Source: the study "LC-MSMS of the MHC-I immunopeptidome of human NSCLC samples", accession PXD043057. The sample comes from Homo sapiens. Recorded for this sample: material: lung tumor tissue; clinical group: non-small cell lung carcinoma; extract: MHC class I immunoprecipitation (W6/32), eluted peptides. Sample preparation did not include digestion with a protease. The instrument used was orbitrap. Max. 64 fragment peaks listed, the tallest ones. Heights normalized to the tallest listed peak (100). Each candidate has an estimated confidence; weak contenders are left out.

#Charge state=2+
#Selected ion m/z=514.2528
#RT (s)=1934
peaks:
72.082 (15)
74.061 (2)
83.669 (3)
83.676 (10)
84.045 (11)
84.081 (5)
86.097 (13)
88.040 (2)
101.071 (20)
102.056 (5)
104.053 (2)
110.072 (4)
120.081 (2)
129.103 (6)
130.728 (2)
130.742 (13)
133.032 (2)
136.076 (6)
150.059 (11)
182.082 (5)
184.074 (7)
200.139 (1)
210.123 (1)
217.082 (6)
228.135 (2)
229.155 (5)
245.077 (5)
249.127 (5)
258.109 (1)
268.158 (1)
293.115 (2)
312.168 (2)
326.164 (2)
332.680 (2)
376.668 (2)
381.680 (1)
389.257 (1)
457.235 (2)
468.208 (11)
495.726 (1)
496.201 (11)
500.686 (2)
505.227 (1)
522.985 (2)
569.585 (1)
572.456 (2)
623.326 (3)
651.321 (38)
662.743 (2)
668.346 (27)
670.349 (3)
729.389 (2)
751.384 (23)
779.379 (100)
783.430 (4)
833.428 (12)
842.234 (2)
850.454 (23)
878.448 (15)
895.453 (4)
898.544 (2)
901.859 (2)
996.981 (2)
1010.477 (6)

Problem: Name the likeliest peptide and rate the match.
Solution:
- DELRHQVM: confident

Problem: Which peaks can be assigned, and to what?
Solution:
* 779.379 = b6+
* 651.321 = b5+
* 850.454 = a7+
* 751.384 = a6+
* 101.071 = imm. Q
* 72.082 = imm. V
* 878.448 = b7+
* 86.097 = imm. L/I
* 84.045 = imm. E-H2O
* 150.059 = y1+
* 217.082 = a2+
* 249.127 = y2+
* 245.077 = b2+
* 102.056 = imm. E
* 110.072 = imm. H
* 895.453 = y7-NH3+
* 783.430 = y6+
* 623.326 = a5+
* 670.349 = y5+
* 326.164 = b5++
* 104.053 = imm. M
* 228.135 = int. QV
* 88.040 = a1+
* 200.139 = int. QV-CO
* 381.680 = b6-NH3++

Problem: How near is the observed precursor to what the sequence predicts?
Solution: Since the calculated m/z is 514.2531, the error works out to -0.6 ppm.

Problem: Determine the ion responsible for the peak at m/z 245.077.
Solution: The signal at m/z 245.077 is annotated b2+: the first 2 residues (DE), charge 1+.

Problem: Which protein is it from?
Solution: UBA-like domain-containing protein 2 (UBALD2, Q8IYN6), residues 6 to 13.